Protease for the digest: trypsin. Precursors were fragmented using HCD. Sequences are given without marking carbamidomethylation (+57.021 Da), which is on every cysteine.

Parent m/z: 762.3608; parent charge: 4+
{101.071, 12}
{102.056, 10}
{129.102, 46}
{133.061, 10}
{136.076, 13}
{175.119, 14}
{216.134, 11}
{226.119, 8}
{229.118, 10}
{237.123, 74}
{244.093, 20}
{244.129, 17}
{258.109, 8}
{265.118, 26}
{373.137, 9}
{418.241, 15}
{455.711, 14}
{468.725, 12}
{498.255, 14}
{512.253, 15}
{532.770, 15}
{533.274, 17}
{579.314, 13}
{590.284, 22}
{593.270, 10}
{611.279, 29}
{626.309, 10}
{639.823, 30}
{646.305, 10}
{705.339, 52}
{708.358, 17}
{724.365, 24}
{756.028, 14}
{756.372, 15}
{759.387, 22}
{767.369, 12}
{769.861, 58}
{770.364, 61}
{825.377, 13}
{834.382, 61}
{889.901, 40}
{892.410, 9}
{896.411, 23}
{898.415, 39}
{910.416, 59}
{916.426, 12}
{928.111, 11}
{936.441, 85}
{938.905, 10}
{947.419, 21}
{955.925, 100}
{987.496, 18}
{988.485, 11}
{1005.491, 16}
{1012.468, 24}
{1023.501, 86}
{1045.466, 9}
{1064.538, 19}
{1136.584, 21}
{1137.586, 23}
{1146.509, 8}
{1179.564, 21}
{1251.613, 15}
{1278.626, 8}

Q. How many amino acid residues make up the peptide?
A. 26 residues long.

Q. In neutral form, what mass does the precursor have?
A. 3045.414 Da, from (m/z − 1.00728) × 4.

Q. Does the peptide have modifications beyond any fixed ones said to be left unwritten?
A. No.

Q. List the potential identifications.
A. TYSKVESDLLDQEEMVDKPDIGSYER
Conf.: secure, 99%
Competing matches: none in contention

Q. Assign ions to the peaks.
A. 101.071 [imm(Q)] | 102.056 [imm(E)] | 136.076 [imm(Y)] | 175.119 [y1] | 216.134 [internal SK] | 229.118 [internal VE] | 237.123 [a2] | 244.093 [internal DQ] | 244.129 [internal DK] | 258.109 [internal QE] | 265.118 [b2] | 373.137 [internal DQE] | 455.711 [b8 2+] | 468.725 [y8 2+] | 512.253 [b9 2+] | 532.770 [y9 2+] | 533.274 [y9 2+ isotope] | 579.314 [b5] | 590.284 [y10 2+] | 593.270 [y5-H2O] | 611.279 [y5] | 626.309 [b11 2+] | 639.823 [y11 2+] | 705.339 [y12 2+] | 708.358 [b6] | 724.365 [y6] | 769.861 [y13 2+] | 770.364 [y13 2+ isotope] | 825.377 [y14-H2O 2+] | 834.382 [y14 2+] | 889.901 [y15-NH3 2+] | 892.410 [b8-H2O] | 898.415 [y15 2+] | 910.416 [b8] | 928.111 [y24 3+] | 936.441 [y8] | 947.419 [y16-NH3 2+] | 955.925 [y16 2+] | 1005.491 [b9-H2O] | 1012.468 [y17 2+] | 1023.501 [b9] | 1064.538 [y9] | 1136.584 [b10] | 1137.586 [b10 isotope] | 1179.564 [y10] | 1251.613 [b11] | 1278.626 [y11]